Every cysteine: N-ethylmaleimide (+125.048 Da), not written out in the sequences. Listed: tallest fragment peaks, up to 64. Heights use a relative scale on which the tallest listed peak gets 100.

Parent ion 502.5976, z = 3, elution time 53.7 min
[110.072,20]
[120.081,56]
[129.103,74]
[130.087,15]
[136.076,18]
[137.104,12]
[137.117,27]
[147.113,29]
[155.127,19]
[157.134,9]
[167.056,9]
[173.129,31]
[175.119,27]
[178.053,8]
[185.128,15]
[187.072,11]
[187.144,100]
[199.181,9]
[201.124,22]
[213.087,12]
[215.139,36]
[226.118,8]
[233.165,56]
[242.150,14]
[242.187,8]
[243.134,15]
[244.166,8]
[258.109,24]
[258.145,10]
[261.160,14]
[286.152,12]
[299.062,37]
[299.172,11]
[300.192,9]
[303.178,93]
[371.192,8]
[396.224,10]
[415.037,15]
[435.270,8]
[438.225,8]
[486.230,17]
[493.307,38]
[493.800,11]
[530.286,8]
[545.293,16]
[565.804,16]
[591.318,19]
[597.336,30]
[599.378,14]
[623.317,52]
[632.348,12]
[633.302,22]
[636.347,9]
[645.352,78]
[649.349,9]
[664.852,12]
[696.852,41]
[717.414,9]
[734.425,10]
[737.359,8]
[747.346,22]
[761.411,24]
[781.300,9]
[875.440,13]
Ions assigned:
- y1, 147.113
- y5, 633.302
- y6, 747.346
- y7, 875.440
- y7 2+, 438.225
- y9 2+, 530.286
- y10 2+, 565.804
- y11 2+, 623.317
- y12 2+, 696.852
- b2, 261.160
- y1-H2O, 129.103
- y1-NH3, 130.087
- y2-NH3, 258.145
- y11-CH4SO 2+, 591.318
- y12-CH4SO 2+, 664.852
- a2, 233.165
- internal-DAA, 258.109
- internal-DAAL, 371.192
- imm F, 120.081
Match: IFDAALKNPM(ox)NQK [99%]
Monoisotopic mass: 1504.7708 Da; Error: +0.1 ppm; Matched intensity: 35%; Protein: Acyl-coenzyme A oxidase (Acox57D-p, Q7K0I0); Protein positions: 647-659; Precursor neutral mass: 1504.771 Da; Stretches of unproven order: A5-L6, P9-Q12

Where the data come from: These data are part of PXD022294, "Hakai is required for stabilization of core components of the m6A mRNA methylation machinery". The sample comes from Drosophila melanogaster. The sample: strain: S2R+; material: cells; silac mix: Hakai knockdown (heavy) vs lacZ control knockdown (light), forward. Digested with trypsin. The instrument was Q Exactive Plus, and the fragmentation method was HCD.